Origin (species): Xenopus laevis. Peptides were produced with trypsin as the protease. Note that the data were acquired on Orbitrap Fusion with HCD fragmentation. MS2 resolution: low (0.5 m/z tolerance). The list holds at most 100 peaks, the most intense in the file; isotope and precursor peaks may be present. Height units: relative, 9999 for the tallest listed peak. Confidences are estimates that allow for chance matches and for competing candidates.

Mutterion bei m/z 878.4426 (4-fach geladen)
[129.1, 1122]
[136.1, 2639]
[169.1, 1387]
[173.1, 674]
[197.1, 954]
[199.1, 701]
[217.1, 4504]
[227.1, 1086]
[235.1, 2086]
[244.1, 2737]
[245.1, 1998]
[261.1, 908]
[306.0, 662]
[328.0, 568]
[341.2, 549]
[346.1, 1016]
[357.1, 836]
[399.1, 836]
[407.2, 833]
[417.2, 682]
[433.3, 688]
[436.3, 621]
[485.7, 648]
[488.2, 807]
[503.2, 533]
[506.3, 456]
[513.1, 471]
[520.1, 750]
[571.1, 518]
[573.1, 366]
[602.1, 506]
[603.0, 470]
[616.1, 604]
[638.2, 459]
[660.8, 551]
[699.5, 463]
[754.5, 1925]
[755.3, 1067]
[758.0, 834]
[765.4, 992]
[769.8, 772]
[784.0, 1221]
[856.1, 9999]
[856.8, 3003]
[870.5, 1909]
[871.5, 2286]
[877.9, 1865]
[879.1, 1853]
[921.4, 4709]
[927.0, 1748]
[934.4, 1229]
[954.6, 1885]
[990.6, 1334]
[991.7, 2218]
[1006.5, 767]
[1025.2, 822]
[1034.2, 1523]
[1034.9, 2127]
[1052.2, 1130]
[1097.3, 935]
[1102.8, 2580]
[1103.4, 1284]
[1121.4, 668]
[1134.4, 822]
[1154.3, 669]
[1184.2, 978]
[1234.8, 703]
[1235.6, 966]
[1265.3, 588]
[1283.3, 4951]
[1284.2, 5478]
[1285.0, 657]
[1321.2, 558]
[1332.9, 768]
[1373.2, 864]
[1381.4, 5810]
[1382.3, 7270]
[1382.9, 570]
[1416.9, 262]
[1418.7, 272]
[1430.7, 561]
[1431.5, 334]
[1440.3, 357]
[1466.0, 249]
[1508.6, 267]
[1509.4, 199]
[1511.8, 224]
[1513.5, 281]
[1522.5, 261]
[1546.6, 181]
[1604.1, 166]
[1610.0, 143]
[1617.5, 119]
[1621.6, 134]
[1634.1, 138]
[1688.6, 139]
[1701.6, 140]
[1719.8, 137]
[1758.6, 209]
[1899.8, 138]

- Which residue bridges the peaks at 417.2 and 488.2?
  Taking the difference yields 71.0, in agreement with alanine (A), residue mass 71.0.

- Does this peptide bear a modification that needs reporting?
  The answer is no.

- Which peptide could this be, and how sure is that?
  1) MITAAYVPVPTYHSLFPDSMTSTQPLFPSRR [confident]

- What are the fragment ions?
  136.1 [immonium Y]; 217.1 [a2]; 227.1 [b2-H2O]; 346.1 [b3]; 399.1 [b4-H2O]; 417.2 [b4]; 488.2 [b5]; 660.8 [y17+++]; 754.5 [y13++]; 856.1 [y22+++]; 921.4 [y24+++]; 934.4 [y16++]; 990.6 [y17++]; 1025.2 [y18-H2O++]; 1034.2 [y18++]; 1102.8 [y19++ or b20-H2O++]; 1184.2 [y20++]; 1234.8 [y21++]; 1283.3 [y22++]; 1332.9 [y23++]; 1381.4 [y24++]; 1430.7 [y25++]; 1719.8 [y15]

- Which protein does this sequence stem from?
  RNA-binding protein 39 (MGC81970, A0A1L8EMM7), residues 524 to 554.